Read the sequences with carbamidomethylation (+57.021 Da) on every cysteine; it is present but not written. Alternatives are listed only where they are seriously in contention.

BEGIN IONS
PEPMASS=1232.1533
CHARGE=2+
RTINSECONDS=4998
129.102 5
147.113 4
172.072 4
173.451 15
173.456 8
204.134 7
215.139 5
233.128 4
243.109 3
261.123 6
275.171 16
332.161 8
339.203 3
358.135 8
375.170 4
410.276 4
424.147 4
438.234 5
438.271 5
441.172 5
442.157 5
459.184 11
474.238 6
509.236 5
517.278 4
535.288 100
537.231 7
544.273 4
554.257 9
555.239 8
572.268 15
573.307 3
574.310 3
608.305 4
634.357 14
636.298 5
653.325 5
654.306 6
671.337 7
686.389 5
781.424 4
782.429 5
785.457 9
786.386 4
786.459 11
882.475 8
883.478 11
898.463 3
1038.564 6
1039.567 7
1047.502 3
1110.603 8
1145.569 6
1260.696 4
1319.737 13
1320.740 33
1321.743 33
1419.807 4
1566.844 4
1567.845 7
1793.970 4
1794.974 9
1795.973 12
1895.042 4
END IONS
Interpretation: GNADTIVGGIM[Oxidation]VPIAGVTFVPYAGK 0.99
Mods: oxidation on M11 | Calculated mass: 2462.2879 Da | Mass error: +1.7 ppm | Bond coverage: 17 of 24 | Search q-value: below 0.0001 | Source protein: Porin (SMUL_3013, A0AA86DZD5) | Species: Sulfurospirillum multivorans | Observed mass: 2462.292 Da
Assignments: 535.288 -> y5, 275.171 -> y3, 572.268 -> b6, 634.357 -> y6, 1319.737 -> y13, 459.184 -> b5, 554.257 -> b6-H2O, 882.475 -> y8, 332.161 -> int. PYA, 358.135 -> b4, 555.239 -> b6-NH3, 204.134 -> y2, 671.337 -> b7, 654.306 -> b7-NH3, 261.123 -> int. PY, 1038.564 -> y10, 129.102 -> y1-H2O, 441.172 -> b5-H2O, 438.271 -> int. PIAGV, 438.234 -> y4, 653.325 -> b7-H2O, 442.157 -> b5-NH3, 215.139 -> int. TI, 781.424 -> y7, 375.170 -> int. GGIM[Oxidation], 544.273 -> a6, 233.128 -> int. PY-CO, 172.072 -> b2, 147.113 -> y1, 243.109 -> b3, 898.463 -> b10, 339.203 -> int. PIAG

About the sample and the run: The study covers Sulfurospirillum multivorans and Sulfurospirillum cavolei NBRC 109482. Sample details: material: cells; extract: crude extract, short SDS gel cleanup. Digestion: trypsin. Mass spectrometer: Orbitrap Fusion. Fragmentation method: HCD.